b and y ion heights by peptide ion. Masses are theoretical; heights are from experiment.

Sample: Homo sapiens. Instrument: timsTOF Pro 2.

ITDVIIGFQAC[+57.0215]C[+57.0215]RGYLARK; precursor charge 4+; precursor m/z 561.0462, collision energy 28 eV
m/z:330.166 | rel_int:564 | ion:b3
m/z:429.234 | rel_int:396 | ion:b4
m/z:432.264 | rel_int:818 | ion:y7 2+
m/z:542.318 | rel_int:707 | ion:b5
m/z:592.295 | rel_int:967 | ion:y9 2+
m/z:627.813 | rel_int:694 | ion:y10 2+
m/z:691.843 | rel_int:804 | ion:y11 2+
m/z:712.424 | rel_int:493 | ion:b7
m/z:765.377 | rel_int:707 | ion:y12 2+
m/z:793.888 | rel_int:999 | ion:y13 2+
m/z:906.972 | rel_int:636 | ion:y15 2+

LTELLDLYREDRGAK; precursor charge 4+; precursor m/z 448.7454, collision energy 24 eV
m/z:457.266 | rel_int:798 | ion:b4
m/z:497.757 | rel_int:778 | ion:y8 2+
m/z:554.299 | rel_int:791 | ion:y9 2+
m/z:611.812 | rel_int:637 | ion:y10 2+
m/z:668.354 | rel_int:852 | ion:y11 2+
m/z:724.896 | rel_int:999 | ion:y12 2+

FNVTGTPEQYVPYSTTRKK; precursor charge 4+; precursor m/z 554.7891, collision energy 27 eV
m/z:262.119 | rel_int:632 | ion:b2
m/z:462.235 | rel_int:518 | ion:b4
m/z:490.780 | rel_int:999 | ion:y8 2+
m/z:540.314 | rel_int:759 | ion:y9 2+
m/z:620.304 | rel_int:475 | ion:b6
m/z:621.846 | rel_int:770 | ion:y10 2+
m/z:633.404 | rel_int:488 | ion:y5
m/z:717.357 | rel_int:470 | ion:b7
m/z:720.436 | rel_int:536 | ion:y6
m/z:750.396 | rel_int:313 | ion:y12 2+
m/z:798.923 | rel_int:572 | ion:y13 2+
m/z:877.957 | rel_int:541 | ion:y15 2+
m/z:883.500 | rel_int:343 | ion:y7
m/z:980.552 | rel_int:403 | ion:y8
m/z:1242.684 | rel_int:259 | ion:y10

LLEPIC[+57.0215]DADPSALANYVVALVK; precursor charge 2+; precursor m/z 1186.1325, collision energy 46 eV
m/z:359.265 | rel_int:627 | ion:y3
m/z:430.302 | rel_int:660 | ion:y4
m/z:529.371 | rel_int:867 | ion:y5
m/z:566.355 | rel_int:363 | ion:b5
m/z:628.439 | rel_int:586 | ion:y6
m/z:726.385 | rel_int:966 | ion:b6
m/z:791.503 | rel_int:487 | ion:y7
m/z:841.412 | rel_int:545 | ion:b7
m/z:905.545 | rel_int:999 | ion:y8
m/z:912.450 | rel_int:652 | ion:b8
m/z:976.583 | rel_int:388 | ion:y9
m/z:1027.476 | rel_int:826 | ion:b9
m/z:1089.667 | rel_int:636 | ion:y10
m/z:1160.704 | rel_int:305 | ion:y11
m/z:1282.598 | rel_int:487 | ion:b12
m/z:1344.789 | rel_int:578 | ion:y13
m/z:1395.682 | rel_int:479 | ion:b13
m/z:1459.816 | rel_int:380 | ion:y14
m/z:1530.853 | rel_int:446 | ion:y15

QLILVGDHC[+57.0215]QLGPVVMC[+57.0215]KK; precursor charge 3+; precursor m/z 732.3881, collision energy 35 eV
m/z:242.150 | rel_int:624 | ion:b2
m/z:431.238 | rel_int:482 | ion:y7 2+
m/z:435.238 | rel_int:351 | ion:y3
m/z:468.318 | rel_int:654 | ion:b4
m/z:516.291 | rel_int:333 | ion:y9 2+
m/z:566.279 | rel_int:440 | ion:y4
m/z:567.386 | rel_int:476 | ion:b5
m/z:580.320 | rel_int:743 | ion:y10 2+
m/z:582.795 | rel_int:999 | ion:b10 2+
m/z:639.337 | rel_int:589 | ion:b11 2+
m/z:660.335 | rel_int:725 | ion:y11 2+
m/z:665.347 | rel_int:184 | ion:y5
m/z:667.848 | rel_int:559 | ion:b12 2+
m/z:728.865 | rel_int:779 | ion:y12 2+
m/z:764.416 | rel_int:190 | ion:y6
m/z:814.889 | rel_int:482 | ion:y14 2+
m/z:861.469 | rel_int:482 | ion:y7
m/z:864.423 | rel_int:600 | ion:y15 2+
m/z:918.490 | rel_int:494 | ion:y8
m/z:920.965 | rel_int:809 | ion:y16 2+
m/z:977.507 | rel_int:464 | ion:y17 2+
m/z:1031.574 | rel_int:606 | ion:y9
m/z:1034.049 | rel_int:738 | ion:y18 2+
m/z:1159.633 | rel_int:309 | ion:y10
m/z:1164.583 | rel_int:470 | ion:b10

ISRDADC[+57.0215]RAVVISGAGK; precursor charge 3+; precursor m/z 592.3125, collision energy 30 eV
m/z:275.171 | rel_int:81 | ion:y3
m/z:419.225 | rel_int:276 | ion:y5
m/z:472.251 | rel_int:248 | ion:b4
m/z:532.309 | rel_int:173 | ion:y6
m/z:559.311 | rel_int:999 | ion:y11 2+
m/z:622.314 | rel_int:225 | ion:b11 2+
m/z:631.377 | rel_int:171 | ion:y7
m/z:658.315 | rel_int:595 | ion:b6
m/z:678.856 | rel_int:124 | ion:b12 2+
m/z:709.856 | rel_int:287 | ion:y14 2+
m/z:722.372 | rel_int:180 | ion:b13 2+
m/z:730.446 | rel_int:130 | ion:y8
m/z:750.883 | rel_int:210 | ion:b14 2+
m/z:786.402 | rel_int:218 | ion:b15 2+
m/z:787.907 | rel_int:158 | ion:y15 2+
m/z:801.483 | rel_int:113 | ion:y9
m/z:814.912 | rel_int:225 | ion:b16 2+
m/z:818.346 | rel_int:205 | ion:b7
m/z:831.423 | rel_int:182 | ion:y16 2+
m/z:1144.553 | rel_int:75 | ion:b10

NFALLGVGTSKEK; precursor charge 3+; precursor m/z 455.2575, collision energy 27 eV
m/z:262.119 | rel_int:500 | ion:b2
m/z:325.179 | rel_int:940 | ion:y6 2+
m/z:333.156 | rel_int:500 | ion:b3
m/z:403.224 | rel_int:999 | ion:y8 2+
m/z:404.250 | rel_int:500 | ion:y3
m/z:446.240 | rel_int:610 | ion:b4
m/z:459.766 | rel_int:772 | ion:y9 2+
m/z:551.827 | rel_int:979 | ion:y11 2+
m/z:592.330 | rel_int:578 | ion:y5
m/z:616.345 | rel_int:636 | ion:b6
m/z:625.361 | rel_int:610 | ion:y12 2+
m/z:649.352 | rel_int:460 | ion:y6
m/z:715.414 | rel_int:571 | ion:b7
m/z:748.420 | rel_int:629 | ion:y7
m/z:805.441 | rel_int:467 | ion:y8
m/z:918.525 | rel_int:474 | ion:y9

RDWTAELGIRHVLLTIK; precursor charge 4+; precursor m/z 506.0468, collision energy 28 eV
m/z:272.135 | rel_int:214 | ion:b2
m/z:361.245 | rel_int:214 | ion:y3
m/z:458.215 | rel_int:150 | ion:b3
m/z:474.329 | rel_int:222 | ion:y4
m/z:546.866 | rel_int:294 | ion:y9 2+
m/z:559.262 | rel_int:596 | ion:b4
m/z:575.377 | rel_int:999 | ion:y10 2+
m/z:587.413 | rel_int:195 | ion:y5
m/z:599.820 | rel_int:342 | ion:b10 2+
m/z:630.299 | rel_int:414 | ion:b5
m/z:631.919 | rel_int:446 | ion:y11 2+
m/z:668.349 | rel_int:689 | ion:b11 2+
m/z:686.481 | rel_int:240 | ion:y6
m/z:696.440 | rel_int:369 | ion:y12 2+
m/z:717.884 | rel_int:475 | ion:b12 2+
m/z:731.959 | rel_int:251 | ion:y13 2+
m/z:759.342 | rel_int:668 | ion:b6
m/z:823.540 | rel_int:163 | ion:y7
m/z:830.968 | rel_int:246 | ion:b14 2+
m/z:872.426 | rel_int:219 | ion:b7
m/z:881.492 | rel_int:206 | ion:b15 2+
m/z:929.448 | rel_int:120 | ion:b8
m/z:979.641 | rel_int:166 | ion:y8
m/z:1042.532 | rel_int:168 | ion:b9
m/z:1149.747 | rel_int:198 | ion:y10

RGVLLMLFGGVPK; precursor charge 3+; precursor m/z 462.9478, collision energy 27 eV
m/z:244.166 | rel_int:480 | ion:y2
m/z:343.234 | rel_int:236 | ion:y3
m/z:426.282 | rel_int:404 | ion:b4
m/z:457.277 | rel_int:902 | ion:y5
m/z:465.783 | rel_int:491 | ion:b8 2+
m/z:539.366 | rel_int:554 | ion:b5
m/z:604.345 | rel_int:681 | ion:y6
m/z:670.407 | rel_int:999 | ion:b6
m/z:717.429 | rel_int:338 | ion:y7
m/z:783.491 | rel_int:531 | ion:b7
m/z:848.470 | rel_int:285 | ion:y8
m/z:961.554 | rel_int:183 | ion:y9
m/z:1044.602 | rel_int:247 | ion:b10